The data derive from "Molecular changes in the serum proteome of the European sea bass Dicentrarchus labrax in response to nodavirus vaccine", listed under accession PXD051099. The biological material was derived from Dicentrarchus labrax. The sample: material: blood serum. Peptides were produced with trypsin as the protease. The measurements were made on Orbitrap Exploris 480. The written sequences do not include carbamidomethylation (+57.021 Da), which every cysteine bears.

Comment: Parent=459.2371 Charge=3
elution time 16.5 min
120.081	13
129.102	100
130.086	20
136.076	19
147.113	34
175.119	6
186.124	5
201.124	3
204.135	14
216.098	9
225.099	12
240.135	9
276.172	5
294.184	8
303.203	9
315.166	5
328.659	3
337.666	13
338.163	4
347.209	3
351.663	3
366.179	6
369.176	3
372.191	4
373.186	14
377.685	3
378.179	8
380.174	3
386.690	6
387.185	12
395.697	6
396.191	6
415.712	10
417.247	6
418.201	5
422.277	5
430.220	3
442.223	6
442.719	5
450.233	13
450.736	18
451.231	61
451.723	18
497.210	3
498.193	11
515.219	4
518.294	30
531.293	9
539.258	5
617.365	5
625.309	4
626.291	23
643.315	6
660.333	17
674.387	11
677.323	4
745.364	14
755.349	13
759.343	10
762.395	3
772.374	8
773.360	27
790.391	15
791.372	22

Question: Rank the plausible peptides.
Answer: SHKGEYGVTNVGK
Probability: 0.99

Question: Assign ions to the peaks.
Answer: 147.11: y1 | 204.14: y2 | 303.20: y3 | 417.25: y4 | 518.29: y5 | 617.37: y6 | 674.39: y7 | 225.10: b2 | 539.26: b5 | 351.66: b6^2+ | 759.34: b7 | 380.17: b7^2+ | 129.10: y1-H2O | 130.09: y1-NH3 | 186.12: y2-H2O | 315.17: int. KGE | 372.19: int. GVTN | 136.08: immonium Y

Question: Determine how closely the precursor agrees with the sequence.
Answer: The deviation from the calculated m/z of 459.2370 is +0.2 ppm.

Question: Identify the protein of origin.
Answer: Vitellogenin domain-containing protein (apobb.1, A0A8C4GX89), residues 256 to 268; number of other genes with the same peptide: 1.

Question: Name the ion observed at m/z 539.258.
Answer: The signal at m/z 539.258 corresponds to b5, namely the first 5 residues (SHKGE), charge 1+.